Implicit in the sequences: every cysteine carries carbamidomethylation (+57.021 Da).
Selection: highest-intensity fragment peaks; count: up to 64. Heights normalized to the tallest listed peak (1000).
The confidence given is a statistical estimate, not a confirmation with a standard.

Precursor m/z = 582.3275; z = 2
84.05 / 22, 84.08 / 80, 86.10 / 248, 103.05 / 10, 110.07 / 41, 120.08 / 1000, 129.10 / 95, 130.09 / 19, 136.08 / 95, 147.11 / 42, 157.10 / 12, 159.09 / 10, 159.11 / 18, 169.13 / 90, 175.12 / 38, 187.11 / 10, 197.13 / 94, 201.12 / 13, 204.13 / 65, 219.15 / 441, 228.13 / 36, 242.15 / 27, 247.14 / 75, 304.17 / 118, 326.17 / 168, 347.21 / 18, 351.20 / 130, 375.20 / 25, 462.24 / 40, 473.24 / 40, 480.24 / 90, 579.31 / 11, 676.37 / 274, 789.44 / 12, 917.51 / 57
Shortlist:
#1 FVGAIPVEFGK (confidence 0.99)
Mods: none
Molecular formula: C57H86N12O14
Precursor mass error: +1.5 ppm
Matched intensity: 94%
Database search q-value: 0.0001
Measured neutral mass: 1162.640 Da
Residues whose order the peaks leave open: F1-V2
Interpreted peaks:
mz,ion
147.11,y1
204.13,y2
351.20,y3
480.24,y4
579.31,y5
676.37,y6
789.44,y7
917.51,y9
247.14,b2
304.17,b3
375.20,b4
129.10,y1-H2O
130.09,y1-NH3
187.11,y2-NH3
462.24,y4-H2O
219.15,a2
347.21,a4
157.10,int(VG)
169.13,int(PV-CO)
197.13,int(PV)
228.13,int(VGA)
242.15,int(GAI)
326.17,int(PVE)
473.24,int(PVEF)
84.05,Imm-E-H2O
84.08,Imm-K-NH3
86.10,Imm-L/I
120.08,Imm-F

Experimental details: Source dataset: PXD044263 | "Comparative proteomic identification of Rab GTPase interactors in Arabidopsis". Material from Arabidopsis thaliana was analysed. Conditions of this sample: strain: Col-0; material: roots; treatment: naphthyl acetic acid; dose: 5 µM; time: 3 days after treatment (17 days growth); medium: 0.3x Murashige and Skoog, 1% sucrose, liquid; extract: anti-GFP co-immunoprecipitation of crosslinked microsomes. Enzymatic digestion was performed using trypsin. Instrument for these spectra: Q Exactive.